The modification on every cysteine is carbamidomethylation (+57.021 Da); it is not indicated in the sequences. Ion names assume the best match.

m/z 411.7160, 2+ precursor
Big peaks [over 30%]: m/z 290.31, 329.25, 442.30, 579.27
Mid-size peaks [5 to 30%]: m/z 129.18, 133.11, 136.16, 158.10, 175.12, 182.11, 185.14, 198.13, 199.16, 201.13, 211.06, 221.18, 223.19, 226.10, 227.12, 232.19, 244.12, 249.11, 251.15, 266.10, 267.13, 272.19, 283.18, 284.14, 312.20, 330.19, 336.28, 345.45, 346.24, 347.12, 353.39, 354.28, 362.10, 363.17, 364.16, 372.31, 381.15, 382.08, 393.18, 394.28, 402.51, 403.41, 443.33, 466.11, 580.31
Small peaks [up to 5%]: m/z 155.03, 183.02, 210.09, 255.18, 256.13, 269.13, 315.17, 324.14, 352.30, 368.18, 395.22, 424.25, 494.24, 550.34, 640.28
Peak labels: 175.12 = y1 +R | 232.19 = y2 +G | 329.25 = y3 +P | 442.30 = y4 +L | 579.27 = y5 +H | 290.31 = y5^2 | 244.12 = b2 +DQ | 381.15 = b3 +H | 494.24 = b4 +L | 158.10 = y1-NH3 | 312.20 = y3-NH3 | 226.10 = b2-H2O | 227.12 = b2-NH3 | 363.17 = b3-H2O | 364.16 = b3-NH3 | 382.08 = b3 13C | 443.33 = y4 13C | 580.31 = y5 13C
Best match: DQHLPGR, confident
Modifications: none
Formula: C34H55N13O11
Error: +3.7 ppm
Explained intensity: 50%
Bond coverage: 5 of 6
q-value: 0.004
Specificity: one end was not made by the enzyme
Residues whose order the peaks leave open: D1-Q2

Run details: Material from Sus scrofa domesticus was analysed. Conditions of this sample: strain: Duroc; material: seminal plasma extracellular vesicles; method: nano-LC C18, Orbitrap Fusion Lumos, positive mode, data-dependent acquisition. Proteins were digested with trypsin. These are HCD spectra. Fragment masses are of low resolution, good to about 0.5 m/z.